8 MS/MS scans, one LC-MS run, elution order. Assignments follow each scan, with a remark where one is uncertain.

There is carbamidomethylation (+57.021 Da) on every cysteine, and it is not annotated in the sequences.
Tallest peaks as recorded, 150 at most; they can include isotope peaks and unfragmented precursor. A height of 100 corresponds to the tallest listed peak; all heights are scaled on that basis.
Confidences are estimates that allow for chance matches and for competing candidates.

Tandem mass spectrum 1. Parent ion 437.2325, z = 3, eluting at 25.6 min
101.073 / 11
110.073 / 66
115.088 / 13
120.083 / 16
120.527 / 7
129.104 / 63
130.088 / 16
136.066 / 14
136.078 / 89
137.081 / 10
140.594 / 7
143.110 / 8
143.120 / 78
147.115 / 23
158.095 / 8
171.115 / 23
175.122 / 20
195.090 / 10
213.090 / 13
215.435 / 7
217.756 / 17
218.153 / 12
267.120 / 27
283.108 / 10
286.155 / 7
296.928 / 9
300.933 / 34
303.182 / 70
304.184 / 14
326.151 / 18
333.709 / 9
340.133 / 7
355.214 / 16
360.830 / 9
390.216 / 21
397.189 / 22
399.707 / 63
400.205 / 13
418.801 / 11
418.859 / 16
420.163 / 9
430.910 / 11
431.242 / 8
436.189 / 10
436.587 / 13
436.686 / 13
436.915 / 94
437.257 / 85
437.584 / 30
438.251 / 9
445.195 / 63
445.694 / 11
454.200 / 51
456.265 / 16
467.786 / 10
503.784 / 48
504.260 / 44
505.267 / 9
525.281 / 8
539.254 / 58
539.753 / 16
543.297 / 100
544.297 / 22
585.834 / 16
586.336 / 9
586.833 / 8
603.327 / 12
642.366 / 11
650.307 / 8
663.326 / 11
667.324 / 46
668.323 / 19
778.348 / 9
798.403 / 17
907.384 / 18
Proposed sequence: KM[Oxidation]IDYVSTHAK at M+1
Confidence in the match: 99%
Chemical formula: C57H93N15O18S | Explained intensity: 34% | Bonds covered: 7 of 10 | Stretches of unproven order: K1-D4
Annotation:
110.073,Imm-H
129.104,y1-H2O
130.088,y1-NH3
136.078,Imm-Y
137.081,Imm-Y 13C
147.115,y1
218.153,y2
326.151,int(STH)
355.214,y3
397.189,int(STHA)
438.251,y4-H2O
456.265,y4
504.260,b4
505.267,b4 13C
525.281,y5-H2O
543.297,y5
544.297,y5 13C
603.327,b5-CH4SO
642.366,y6
667.324,b5
668.323,b5 13C

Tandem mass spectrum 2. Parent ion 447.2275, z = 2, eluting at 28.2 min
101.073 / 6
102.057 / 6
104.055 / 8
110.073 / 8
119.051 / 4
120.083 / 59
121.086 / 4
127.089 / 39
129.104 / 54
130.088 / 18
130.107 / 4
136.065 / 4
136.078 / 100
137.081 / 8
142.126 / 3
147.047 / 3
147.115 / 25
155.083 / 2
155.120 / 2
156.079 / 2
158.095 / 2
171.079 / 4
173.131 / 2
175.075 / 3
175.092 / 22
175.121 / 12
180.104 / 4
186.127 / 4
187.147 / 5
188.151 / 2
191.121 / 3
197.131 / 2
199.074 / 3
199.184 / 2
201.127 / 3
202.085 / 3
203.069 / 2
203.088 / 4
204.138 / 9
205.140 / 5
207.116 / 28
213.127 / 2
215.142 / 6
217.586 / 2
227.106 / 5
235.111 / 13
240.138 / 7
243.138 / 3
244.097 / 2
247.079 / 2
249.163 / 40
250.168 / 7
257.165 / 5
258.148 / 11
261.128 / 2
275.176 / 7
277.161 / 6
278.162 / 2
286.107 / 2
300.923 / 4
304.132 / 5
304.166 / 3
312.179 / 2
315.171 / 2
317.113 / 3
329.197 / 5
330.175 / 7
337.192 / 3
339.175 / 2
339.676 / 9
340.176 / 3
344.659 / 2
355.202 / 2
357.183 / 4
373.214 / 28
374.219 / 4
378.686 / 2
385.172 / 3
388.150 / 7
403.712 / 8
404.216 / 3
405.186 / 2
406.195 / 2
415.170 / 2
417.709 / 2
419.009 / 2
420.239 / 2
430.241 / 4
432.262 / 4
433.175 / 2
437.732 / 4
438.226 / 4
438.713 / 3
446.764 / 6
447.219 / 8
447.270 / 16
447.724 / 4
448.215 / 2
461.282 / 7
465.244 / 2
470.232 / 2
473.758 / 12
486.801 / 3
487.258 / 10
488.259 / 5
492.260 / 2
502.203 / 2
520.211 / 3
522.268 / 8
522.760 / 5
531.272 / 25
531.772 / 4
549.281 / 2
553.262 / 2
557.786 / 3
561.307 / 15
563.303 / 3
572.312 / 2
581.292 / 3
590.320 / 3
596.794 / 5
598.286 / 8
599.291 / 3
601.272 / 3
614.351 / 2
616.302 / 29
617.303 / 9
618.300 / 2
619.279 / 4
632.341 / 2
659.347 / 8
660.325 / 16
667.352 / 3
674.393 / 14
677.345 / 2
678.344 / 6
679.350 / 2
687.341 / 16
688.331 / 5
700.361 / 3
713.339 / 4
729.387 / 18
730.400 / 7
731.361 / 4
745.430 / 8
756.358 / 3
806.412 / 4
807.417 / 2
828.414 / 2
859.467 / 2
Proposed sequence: SFS[Dehydrated]ESVQK
Confidence in the match: 85%
Competing matches: SFSE[Dehydrated]SVQK 5%
The doubt is over which residue is modified.
Chemical formula: C39H60N10O14 | Explained intensity: 29% | Bonds covered: 7 of 7 | Protein: Transketolase (tkt, A0A1D2K664) | Residues: 198-205 | Stretches of unproven order: none
Annotation under the best match:
101.073,Imm-Q
102.057,Imm-E
120.083,Imm-F
121.086,Imm-F 13C
129.104,y1-H2O
130.088,y1-NH3
130.107,y1-H2O 13C
147.115,y1
207.116,a2
235.111,b2
257.165,y2-H2O
258.148,y2-NH3
275.176,y2
286.107,int(S[Dehydrated]ES)
304.132,b3
315.171,int(SVQ)
330.175,y6^2
403.712,y7^2
404.216,y7^2 13C
415.170,b4-H2O
433.175,b4
438.226,p-H2O^2
438.713,p-NH3^2
461.282,y4
502.203,b5-H2O
520.211,b5
572.312,y5-H2O
590.320,y5
601.272,b6-H2O
619.279,b6
659.347,y6
806.412,y7
807.417,y7 13C

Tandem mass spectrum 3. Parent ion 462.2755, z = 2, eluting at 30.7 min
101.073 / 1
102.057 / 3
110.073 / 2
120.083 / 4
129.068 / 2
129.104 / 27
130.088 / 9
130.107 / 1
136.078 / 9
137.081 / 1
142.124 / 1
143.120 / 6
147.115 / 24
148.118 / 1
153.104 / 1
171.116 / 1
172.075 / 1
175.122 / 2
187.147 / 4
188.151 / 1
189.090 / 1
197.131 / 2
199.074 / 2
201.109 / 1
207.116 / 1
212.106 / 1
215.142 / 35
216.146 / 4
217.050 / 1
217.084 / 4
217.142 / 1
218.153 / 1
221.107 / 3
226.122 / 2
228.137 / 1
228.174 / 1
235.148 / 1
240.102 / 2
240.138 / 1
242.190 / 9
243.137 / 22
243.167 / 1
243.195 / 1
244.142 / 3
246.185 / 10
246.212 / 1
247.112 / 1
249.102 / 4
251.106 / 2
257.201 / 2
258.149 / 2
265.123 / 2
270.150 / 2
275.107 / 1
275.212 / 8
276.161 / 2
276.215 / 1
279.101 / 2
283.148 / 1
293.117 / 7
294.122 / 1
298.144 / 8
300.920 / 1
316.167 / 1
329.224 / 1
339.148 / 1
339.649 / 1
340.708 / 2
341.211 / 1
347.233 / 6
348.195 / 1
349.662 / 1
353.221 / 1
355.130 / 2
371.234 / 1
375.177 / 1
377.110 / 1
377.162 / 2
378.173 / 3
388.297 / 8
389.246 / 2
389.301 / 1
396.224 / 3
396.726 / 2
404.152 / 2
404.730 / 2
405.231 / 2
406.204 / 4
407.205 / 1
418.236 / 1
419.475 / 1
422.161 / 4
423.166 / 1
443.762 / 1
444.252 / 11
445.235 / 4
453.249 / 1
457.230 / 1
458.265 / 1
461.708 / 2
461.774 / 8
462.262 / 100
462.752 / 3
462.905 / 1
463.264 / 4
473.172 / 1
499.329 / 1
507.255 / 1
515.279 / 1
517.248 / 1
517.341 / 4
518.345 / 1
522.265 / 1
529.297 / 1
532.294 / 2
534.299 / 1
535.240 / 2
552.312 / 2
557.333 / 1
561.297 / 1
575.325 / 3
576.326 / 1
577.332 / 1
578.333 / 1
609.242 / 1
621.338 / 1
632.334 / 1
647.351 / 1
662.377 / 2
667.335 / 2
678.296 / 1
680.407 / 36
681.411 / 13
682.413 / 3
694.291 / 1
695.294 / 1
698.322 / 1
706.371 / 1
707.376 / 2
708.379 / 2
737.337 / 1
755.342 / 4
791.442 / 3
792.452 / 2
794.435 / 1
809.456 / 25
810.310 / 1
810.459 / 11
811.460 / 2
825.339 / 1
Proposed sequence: IEYELKK at M+1
Confidence in the match: 99%
Chemical formula: C43H71N9O13 | Explained intensity: 52% | Bonds covered: 6 of 6 | Stretches of unproven order: none
Annotation:
102.057,Imm-E
129.104,y1-H2O
130.088,y1-NH3
130.107,y1-H2O 13C
136.078,Imm-Y
137.081,Imm-Y 13C
147.115,y1
148.118,y1 13C
215.142,a2
216.146,a2 13C
242.190,int(LK)
243.137,b2
243.195,int(LK) 13C
244.142,b2 13C
257.201,y2-H2O
265.123,int(EY-CO)
275.107,int(EY-H2O)
275.212,y2
276.215,y2 13C
293.117,int(EY)
294.122,int(EY) 13C
340.708,y5^2
341.211,y5^2 13C
353.221,int(ELK-H2O)
371.234,int(ELK)
388.297,y3
389.301,y3 13C
396.224,y6-H2O^2
396.726,y6-H2O^2 13C
404.152,int(EYE-H2O)
406.204,b3
407.205,b3 13C
422.161,int(EYE)
423.166,int(EYE) 13C
461.774,p^2
499.329,y4-H2O
517.341,y4
518.345,y4 13C
534.299,int(YELK)
680.407,y5
681.411,y5 13C
682.413,y5 13C2
791.442,y6-H2O
792.452,y6-H2O 13C
809.456,y6
810.459,y6 13C
811.460,y6 13C2

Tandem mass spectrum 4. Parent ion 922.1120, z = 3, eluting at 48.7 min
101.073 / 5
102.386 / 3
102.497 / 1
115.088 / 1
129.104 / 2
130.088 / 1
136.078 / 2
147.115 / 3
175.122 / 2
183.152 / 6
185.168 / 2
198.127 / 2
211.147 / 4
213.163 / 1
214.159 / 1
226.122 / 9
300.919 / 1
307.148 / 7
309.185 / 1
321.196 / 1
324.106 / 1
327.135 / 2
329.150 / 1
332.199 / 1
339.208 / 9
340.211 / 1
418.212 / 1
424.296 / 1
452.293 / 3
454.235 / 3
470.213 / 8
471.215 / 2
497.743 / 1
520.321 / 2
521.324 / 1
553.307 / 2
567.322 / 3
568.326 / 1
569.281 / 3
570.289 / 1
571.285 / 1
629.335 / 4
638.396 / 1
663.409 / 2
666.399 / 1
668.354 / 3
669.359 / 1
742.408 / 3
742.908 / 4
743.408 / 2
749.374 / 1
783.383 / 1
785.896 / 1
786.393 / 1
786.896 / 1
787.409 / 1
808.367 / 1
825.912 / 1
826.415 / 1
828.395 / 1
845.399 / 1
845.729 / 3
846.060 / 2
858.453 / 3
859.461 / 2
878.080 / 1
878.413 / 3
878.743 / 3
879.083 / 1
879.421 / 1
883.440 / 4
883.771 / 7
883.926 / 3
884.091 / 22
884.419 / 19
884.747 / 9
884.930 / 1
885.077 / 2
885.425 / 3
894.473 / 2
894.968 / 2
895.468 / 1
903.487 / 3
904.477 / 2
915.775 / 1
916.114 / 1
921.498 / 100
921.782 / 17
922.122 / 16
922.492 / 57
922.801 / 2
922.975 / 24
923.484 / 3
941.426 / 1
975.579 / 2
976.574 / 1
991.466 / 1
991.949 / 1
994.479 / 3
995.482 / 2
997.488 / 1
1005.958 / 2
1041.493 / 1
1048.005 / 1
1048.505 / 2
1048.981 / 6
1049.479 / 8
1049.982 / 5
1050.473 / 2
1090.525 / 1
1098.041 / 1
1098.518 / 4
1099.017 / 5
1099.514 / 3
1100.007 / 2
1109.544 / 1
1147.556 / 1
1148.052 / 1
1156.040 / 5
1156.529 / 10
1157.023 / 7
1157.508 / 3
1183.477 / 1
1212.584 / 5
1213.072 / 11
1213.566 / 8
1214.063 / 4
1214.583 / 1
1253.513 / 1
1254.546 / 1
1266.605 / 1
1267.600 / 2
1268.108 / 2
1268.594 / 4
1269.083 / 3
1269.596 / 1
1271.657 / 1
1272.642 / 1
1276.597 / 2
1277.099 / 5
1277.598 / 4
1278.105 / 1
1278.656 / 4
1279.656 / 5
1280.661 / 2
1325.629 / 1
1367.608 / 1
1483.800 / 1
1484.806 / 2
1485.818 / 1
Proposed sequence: LPQLDVSEDDRLDTGNPNDVVYCK at M+2
Confidence in the match: 50%
Competing matches: LPQLDVSEDDRLDTGN[Deamidated]PNDVVYCK at M+1 40%
Deamidation and a 13C precursor both add about 1 Da.
Protein: Ethanolamine utilization protein EutQ (eutQ, A0A1D2KQP0) | Residues: 39-62
Annotation under the best match:
101.073,Imm-Q
129.104,y1-H2O
130.088,y1-NH3
136.078,Imm-Y
147.115,y1
183.152,a2
211.147,b2
307.148,y2
321.196,b3-H2O
327.135,int(PND)
329.150,int(NDV)
339.208,b3
340.211,b3 13C
424.296,a4
452.293,b4
454.235,int(PQLD)
470.213,y3
471.215,y3 13C
497.743,y8^2
553.307,int(PQLDV)
567.322,b5
568.326,b5 13C
569.281,y4
570.289,y4 13C
638.396,a6
666.399,b6
668.354,y5
669.359,y5 13C
783.383,y6
825.912,y14^2
826.415,y14^2 13C
915.775,p-NH3^3
916.114,p-NH3^3 13C
994.479,y8
995.482,y8 13C
997.488,b9
1048.005,b19^2
1048.505,b19^2 13C
1048.981,y18^2
1049.479,y18^2 13C
1049.982,y18^2 13C2
1090.525,y9-H2O
1098.518,y19^2
1099.017,y19^2 13C
1099.514,y19^2 13C2
1100.007,y19^2 13C3
1266.605,y11
1267.600,y22-H2O^2
1268.108,y22-H2O^2 13C
1276.597,y22^2
1277.099,y22^2 13C
1277.598,y22^2 13C2
1278.105,y22^2 13C3

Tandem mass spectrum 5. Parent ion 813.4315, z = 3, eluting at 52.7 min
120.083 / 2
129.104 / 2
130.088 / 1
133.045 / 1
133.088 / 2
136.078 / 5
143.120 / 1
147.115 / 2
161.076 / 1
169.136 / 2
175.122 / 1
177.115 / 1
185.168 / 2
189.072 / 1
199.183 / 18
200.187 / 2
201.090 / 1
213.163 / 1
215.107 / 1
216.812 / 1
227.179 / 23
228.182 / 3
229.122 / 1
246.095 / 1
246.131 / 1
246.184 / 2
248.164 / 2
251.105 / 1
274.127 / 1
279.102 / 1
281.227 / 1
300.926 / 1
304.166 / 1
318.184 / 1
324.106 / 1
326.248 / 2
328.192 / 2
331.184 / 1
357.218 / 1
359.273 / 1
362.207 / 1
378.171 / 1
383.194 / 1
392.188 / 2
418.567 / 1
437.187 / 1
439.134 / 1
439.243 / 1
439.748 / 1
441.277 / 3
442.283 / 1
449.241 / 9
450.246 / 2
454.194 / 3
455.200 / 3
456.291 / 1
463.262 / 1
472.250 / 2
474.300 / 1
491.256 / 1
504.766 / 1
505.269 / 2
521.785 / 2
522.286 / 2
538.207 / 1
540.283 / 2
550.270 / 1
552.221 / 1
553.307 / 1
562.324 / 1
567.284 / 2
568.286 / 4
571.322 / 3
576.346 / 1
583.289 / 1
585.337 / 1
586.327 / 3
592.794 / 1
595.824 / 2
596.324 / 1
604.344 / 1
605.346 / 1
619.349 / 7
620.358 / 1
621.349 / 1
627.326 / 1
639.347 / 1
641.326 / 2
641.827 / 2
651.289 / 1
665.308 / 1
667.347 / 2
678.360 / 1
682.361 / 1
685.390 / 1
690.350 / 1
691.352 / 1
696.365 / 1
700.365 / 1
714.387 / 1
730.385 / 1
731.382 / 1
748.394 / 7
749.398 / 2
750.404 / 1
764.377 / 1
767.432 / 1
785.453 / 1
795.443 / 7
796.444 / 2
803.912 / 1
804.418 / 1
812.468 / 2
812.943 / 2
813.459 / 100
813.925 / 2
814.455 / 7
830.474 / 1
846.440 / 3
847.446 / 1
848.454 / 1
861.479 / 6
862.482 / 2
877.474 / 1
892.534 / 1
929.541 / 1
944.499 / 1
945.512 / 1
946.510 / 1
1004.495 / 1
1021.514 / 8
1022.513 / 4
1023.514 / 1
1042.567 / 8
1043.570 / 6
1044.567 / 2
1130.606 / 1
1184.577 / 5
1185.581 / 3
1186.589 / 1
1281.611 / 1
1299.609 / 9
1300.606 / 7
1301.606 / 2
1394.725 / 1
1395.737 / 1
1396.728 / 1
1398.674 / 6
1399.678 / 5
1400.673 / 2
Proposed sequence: GMGIGKPHVMICIPVGVTGVEER at M+2
Confidence in the match: 85%
Chemical formula: C105H178N30O30S3 | Explained intensity: 11% | Bonds covered: 11 of 22 | Protein: Cell shape-determining protein MreB (mreB, A0A1D2KDI7) | Residues: 93-115 | Stretches of unproven order: G1-M2, I4-V9, I11-C12, G16-V17, T18-E21
Annotation:
133.045,Imm-C(cam)
161.076,a2
175.122,y1
189.072,b2
246.095,b3
304.166,y2
439.243,b9^2
439.748,b9^2 13C
504.766,b10^2
505.269,b10^2 13C
521.785,y10^2
522.286,y10^2 13C
641.326,b12^2
641.827,b12^2 13C
690.350,y6
691.352,y6 13C
846.440,y8
847.446,y8 13C
848.454,y8 13C2
877.474,b9
944.499,b19-NH3^2
945.512,y9
946.510,y9 13C
1042.567,y10
1043.570,y10 13C
1044.567,y10 13C2
1394.725,b13
1395.737,b13 13C

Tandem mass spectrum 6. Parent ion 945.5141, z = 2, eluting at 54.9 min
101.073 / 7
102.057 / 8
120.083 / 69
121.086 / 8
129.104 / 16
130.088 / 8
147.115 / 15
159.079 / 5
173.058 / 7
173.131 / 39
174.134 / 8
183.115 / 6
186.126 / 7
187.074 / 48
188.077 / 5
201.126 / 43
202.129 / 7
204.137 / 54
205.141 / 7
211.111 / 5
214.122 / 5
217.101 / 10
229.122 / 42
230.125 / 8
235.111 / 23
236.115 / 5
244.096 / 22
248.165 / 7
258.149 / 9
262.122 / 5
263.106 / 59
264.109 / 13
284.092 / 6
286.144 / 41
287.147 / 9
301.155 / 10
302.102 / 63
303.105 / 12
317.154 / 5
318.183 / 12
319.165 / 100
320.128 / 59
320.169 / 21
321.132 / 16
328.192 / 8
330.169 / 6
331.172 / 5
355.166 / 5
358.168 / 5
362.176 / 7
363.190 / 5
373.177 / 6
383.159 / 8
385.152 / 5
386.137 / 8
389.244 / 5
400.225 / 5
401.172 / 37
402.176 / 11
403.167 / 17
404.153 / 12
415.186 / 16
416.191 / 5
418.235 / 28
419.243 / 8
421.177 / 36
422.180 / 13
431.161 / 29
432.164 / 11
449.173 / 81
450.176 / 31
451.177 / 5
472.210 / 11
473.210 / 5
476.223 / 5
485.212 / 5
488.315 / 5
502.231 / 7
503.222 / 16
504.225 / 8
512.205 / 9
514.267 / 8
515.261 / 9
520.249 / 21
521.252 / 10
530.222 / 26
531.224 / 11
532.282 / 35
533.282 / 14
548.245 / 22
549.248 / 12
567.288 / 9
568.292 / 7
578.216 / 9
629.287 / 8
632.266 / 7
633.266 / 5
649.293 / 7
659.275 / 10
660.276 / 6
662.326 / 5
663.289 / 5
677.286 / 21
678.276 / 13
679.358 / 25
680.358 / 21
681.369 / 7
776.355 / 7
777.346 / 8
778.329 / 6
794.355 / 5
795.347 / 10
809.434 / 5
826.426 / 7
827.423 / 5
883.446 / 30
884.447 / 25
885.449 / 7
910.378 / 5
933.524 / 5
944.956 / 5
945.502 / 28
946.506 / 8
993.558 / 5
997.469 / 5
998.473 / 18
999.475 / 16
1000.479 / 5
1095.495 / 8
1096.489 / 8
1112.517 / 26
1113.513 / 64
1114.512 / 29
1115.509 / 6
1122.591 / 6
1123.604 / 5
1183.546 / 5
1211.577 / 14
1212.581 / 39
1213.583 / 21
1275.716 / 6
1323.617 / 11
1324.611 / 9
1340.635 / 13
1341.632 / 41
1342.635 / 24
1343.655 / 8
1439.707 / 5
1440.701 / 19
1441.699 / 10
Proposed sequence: SLVDQ[Deamidated]AGATLAGM[Oxidation]GIVIEK
Confidence in the match: 30%
Competing matches: SLVDQAGATLAGM[Oxidation]GIVIEK at M+1 5%
Deamidation and a 13C precursor both add about 1 Da.
Annotation under the best match:
102.057,Imm-E
129.104,y1-H2O
130.088,y1-NH3
147.115,y1
173.131,a2
174.134,a2 13C
183.115,b2-H2O
201.126,b2
202.129,b2 13C
258.149,y2-H2O
389.244,y3
488.315,y4
933.524,y9
1275.716,y13

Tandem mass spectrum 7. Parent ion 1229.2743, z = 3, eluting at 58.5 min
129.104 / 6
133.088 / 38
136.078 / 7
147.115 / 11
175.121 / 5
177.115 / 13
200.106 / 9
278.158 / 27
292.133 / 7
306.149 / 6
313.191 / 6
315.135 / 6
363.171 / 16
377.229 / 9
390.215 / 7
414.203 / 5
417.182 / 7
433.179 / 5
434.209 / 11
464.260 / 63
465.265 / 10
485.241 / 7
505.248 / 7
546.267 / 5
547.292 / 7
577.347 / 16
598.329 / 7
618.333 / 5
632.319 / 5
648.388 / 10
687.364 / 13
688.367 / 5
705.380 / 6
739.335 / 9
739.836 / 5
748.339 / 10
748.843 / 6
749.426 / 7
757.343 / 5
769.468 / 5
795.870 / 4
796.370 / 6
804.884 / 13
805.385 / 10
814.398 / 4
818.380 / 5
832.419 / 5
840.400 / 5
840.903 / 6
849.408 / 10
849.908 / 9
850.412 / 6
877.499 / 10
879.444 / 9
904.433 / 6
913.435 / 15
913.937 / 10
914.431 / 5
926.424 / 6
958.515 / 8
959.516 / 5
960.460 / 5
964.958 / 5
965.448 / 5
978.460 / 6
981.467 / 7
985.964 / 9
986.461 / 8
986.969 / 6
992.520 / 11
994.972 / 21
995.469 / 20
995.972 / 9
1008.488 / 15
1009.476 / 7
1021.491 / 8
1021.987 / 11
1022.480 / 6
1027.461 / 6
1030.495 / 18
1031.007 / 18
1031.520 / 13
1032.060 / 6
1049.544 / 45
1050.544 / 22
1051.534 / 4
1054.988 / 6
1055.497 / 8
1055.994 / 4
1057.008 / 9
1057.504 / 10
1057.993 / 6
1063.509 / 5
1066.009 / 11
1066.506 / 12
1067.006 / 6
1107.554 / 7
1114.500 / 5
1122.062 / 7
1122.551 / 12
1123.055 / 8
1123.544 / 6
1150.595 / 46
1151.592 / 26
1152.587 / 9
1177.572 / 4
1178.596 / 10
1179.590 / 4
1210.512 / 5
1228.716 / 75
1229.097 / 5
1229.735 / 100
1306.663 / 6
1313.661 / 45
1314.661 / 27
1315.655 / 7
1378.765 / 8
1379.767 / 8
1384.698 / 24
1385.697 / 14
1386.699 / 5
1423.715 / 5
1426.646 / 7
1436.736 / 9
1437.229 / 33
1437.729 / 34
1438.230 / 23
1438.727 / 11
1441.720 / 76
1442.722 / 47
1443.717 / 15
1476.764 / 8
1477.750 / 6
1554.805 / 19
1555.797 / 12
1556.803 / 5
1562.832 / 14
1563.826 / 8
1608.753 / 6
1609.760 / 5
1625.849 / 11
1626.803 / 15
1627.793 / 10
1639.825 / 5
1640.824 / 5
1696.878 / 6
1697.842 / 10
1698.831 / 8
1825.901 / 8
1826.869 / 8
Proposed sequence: AMTELN[Deamidated]GHATSNPTSIAQYAALGAYTGDQTAISVMK at M+1
Confidence in the match: 90%
Chemical formula: C157H250N42O56S2 | Explained intensity: 58% | Bonds covered: 26 of 35 | Protein: Aminotransferase (aspB, A0A1D2K806) | Residues: 260-295 | Stretches of unproven order: A1-E4, N6-A9, N12-T14, I16-A17
Annotation:
129.104,y1-H2O
136.078,Imm-Y
147.115,y1
200.106,int(AQ)
278.158,y2
292.133,int(QY)
306.149,int(YAA)
313.191,int(IAQ)
363.171,int(AQY)
377.229,y3
433.179,b4
434.209,int(AQYA)
464.260,y4
465.265,y4 13C
546.267,b5
577.347,y5
598.329,int(PTSIAQ)
648.388,y6
748.339,b15-H2O^2
748.843,b15-H2O^2 13C
749.426,y7
757.343,b15^2
804.884,b16-H2O^2
805.385,b16-H2O^2 13C
840.400,b17-H2O^2
840.903,b17-H2O^2 13C
849.408,b17^2
849.908,b17^2 13C
850.412,b17^2 13C2
877.499,y8
904.433,b18-H2O^2
913.435,b18^2
913.937,b18^2 13C
914.431,b18^2 13C2
926.424,b9
985.964,b19-H2O^2
986.461,b19-H2O^2 13C
986.969,b19-H2O^2 13C2
992.520,y9
994.972,b19^2
995.469,b19^2 13C
995.972,b19^2 13C2
1021.491,b20-H2O^2
1021.987,b20-H2O^2 13C
1022.480,b20-H2O^2 13C2
1027.461,b10
1030.495,b20^2
1049.544,y10
1050.544,y10 13C
1057.008,b21-H2O^2
1057.504,b21-H2O^2 13C
1066.009,b21^2
1066.506,b21^2 13C
1067.006,b21^2 13C2
1114.500,b11
1122.551,b22^2
1123.055,b22^2 13C
1150.595,y11
1151.592,y11 13C
1152.587,y11 13C2
1177.572,b24-H2O^2
1313.661,y12
1314.661,y12 13C
1315.655,y12 13C2
1384.698,y13
1385.697,y13 13C
1386.699,y13 13C2
1423.715,y14-H2O
1426.646,b14
1441.720,y14
1442.722,y14 13C
1443.717,y14 13C2
1554.805,y15
1555.797,y15 13C
1556.803,y15 13C2
1608.753,b16-H2O
1609.760,b16-H2O 13C
1625.849,y16
1696.878,y17

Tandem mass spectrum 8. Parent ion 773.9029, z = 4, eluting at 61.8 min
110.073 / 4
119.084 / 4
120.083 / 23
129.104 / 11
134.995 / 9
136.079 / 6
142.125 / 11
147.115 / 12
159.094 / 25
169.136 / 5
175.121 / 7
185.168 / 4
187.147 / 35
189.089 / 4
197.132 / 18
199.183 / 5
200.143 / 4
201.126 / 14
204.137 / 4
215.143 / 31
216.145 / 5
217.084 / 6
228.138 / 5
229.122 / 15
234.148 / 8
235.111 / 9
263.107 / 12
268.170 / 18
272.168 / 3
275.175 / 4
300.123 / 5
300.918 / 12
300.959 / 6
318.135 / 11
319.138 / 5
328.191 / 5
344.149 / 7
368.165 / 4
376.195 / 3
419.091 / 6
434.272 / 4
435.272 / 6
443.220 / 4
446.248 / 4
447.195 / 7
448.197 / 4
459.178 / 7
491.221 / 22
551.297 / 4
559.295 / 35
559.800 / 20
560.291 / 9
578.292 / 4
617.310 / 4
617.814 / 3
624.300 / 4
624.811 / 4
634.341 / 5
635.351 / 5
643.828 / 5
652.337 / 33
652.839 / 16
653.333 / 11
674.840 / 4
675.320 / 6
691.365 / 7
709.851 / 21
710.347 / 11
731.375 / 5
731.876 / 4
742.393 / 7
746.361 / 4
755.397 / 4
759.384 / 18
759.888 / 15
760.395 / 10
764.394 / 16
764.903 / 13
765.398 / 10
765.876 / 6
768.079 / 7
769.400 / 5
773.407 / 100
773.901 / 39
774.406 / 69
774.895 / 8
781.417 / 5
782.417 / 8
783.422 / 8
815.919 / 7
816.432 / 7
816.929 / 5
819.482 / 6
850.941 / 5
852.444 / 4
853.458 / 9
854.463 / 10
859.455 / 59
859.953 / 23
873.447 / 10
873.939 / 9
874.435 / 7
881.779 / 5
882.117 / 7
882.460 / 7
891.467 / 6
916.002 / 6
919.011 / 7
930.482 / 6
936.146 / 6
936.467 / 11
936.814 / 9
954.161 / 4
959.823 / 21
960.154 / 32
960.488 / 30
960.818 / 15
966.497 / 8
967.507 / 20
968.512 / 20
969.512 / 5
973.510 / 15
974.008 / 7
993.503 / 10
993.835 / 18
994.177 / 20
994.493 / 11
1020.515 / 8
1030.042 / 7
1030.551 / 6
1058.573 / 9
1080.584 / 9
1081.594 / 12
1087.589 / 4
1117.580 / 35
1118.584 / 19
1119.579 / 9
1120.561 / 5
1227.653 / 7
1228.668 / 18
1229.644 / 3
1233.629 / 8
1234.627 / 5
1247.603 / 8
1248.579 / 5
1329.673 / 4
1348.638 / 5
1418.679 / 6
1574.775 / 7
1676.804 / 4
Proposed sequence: ITAYADRLVDDLDLVDWPESIKEMQR at M+1
Confidence in the match: 99%
Chemical formula: C136H215N35O45S | Explained intensity: 40% | Bonds covered: 17 of 25 | Protein: Leucine--tRNA ligase (leuS, A0A2X0SDT2) | Residues: 194-219 | Stretches of unproven order: A5-D11, S20-I21, K22-E23
Annotation:
136.079,Imm-Y
159.094,Imm-W
175.121,y1
187.147,a2
197.132,b2-H2O
215.143,b2
216.145,b2 13C
268.170,b3-H2O
328.191,int(LVD)
344.149,int(DDL)
443.220,int(LVDD)
446.248,y7^2
459.178,int(DDLD)
551.297,b10-NH3^2
559.295,y9^2
559.800,y9^2 13C
617.310,b11^2
617.814,b11^2 13C
643.828,y10-NH3^2
652.337,y10^2
652.839,y10^2 13C
691.365,y5
709.851,y11^2
710.347,y11^2 13C
731.375,b13^2
731.876,b13^2 13C
759.384,y12^2
759.888,y12^2 13C
760.395,y12^2 13C2
769.400,p-NH3^4
815.919,y13^2
873.447,y14^2
881.779,y22^3
882.117,y22^3 13C
882.460,y22^3 13C2
930.482,b24^3
936.146,y23^3
959.823,y24^3
960.154,y24^3 13C
960.488,y24^3 13C2
960.818,y24^3 13C3
993.503,y25^3
993.835,y25^3 13C
994.177,y25^3 13C2
1020.515,y8
1117.580,y9
1118.584,y9 13C
1119.579,y9 13C2
1233.629,b11
1234.627,b11 13C
1329.673,b23^2
1418.679,y11

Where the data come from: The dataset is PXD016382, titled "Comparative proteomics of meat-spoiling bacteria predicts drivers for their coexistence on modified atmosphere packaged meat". Sample details: material: bacterial cells; medium: meat simulation medium; time: exponential growth phase. Protease: trypsin. These are HCD spectra acquired on Q Exactive HF-X.